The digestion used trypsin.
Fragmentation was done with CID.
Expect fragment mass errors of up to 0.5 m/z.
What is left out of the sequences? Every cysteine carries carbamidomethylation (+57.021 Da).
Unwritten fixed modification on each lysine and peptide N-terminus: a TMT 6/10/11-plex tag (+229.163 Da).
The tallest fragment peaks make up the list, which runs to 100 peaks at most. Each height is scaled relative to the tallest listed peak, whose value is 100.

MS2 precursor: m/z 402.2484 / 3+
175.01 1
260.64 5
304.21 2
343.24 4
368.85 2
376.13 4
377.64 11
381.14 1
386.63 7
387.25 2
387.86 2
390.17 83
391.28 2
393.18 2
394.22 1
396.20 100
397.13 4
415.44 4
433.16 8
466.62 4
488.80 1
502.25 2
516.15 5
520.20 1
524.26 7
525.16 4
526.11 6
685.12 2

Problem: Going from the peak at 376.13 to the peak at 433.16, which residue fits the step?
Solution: Gap of 57.03 observed, consistent with residue mass 57.02 for glycine (G).

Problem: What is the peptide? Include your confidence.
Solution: LTPGSSGK, 0.99

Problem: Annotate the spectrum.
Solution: y3++ (260.64) | y1 (376.13) | b6-H2O++ (377.64) | b6++ (386.63) | precursor-H2O+++ (396.20) | y2 (433.16)

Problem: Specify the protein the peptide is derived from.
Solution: G protein-regulated inducer of neurite outgrowth 1 (Gprin1, Q3UNH4), residues 255 to 262.

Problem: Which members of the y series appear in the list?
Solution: y1, y2 and y3.

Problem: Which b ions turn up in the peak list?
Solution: b6.

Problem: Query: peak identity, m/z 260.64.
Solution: m/z 260.64 is identified as y3++, representing the last 3 residues (SGK), charge 2+.